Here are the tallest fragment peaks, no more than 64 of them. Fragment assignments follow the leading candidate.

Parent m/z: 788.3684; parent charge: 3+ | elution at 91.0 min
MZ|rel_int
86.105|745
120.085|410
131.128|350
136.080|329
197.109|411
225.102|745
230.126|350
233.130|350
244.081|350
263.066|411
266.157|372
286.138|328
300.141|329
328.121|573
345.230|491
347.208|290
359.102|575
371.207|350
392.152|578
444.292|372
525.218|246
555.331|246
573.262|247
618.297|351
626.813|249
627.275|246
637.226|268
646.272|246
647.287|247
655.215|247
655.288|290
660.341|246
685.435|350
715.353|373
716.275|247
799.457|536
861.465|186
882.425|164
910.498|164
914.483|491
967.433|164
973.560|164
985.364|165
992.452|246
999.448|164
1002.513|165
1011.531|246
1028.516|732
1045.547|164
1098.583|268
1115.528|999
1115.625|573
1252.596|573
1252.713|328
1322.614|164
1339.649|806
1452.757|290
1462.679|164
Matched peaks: 345.230: y3 | 444.292: y4 | 555.331: y5-NH3 | 618.297: y11-NH3²⁺ | 626.813: y11²⁺ | 685.435: y6 | 716.275: b12-H2O²⁺ | 799.457: y7 | 914.483: y8 | 1011.531: y9-NH3 | 1028.516: y9 | 1098.583: y10-NH3 | 1115.528: y10 | 1252.596: y11 | 1322.614: y12-NH3 | 1339.649: y12 | 1452.757: y13
Match: LC[Carbamidomethyl]M[Oxidation]DEFVLSHSNDNIQVGLR
Reliability: 0.90
Modified residues: carbamidomethylation on C2 and oxidation on M3 | Formula: C99H159N29O34S2 | Matched intensity: 36%

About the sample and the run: Sample conditions: organism: Helicobacter pylori. Digestion enzyme: trypsin.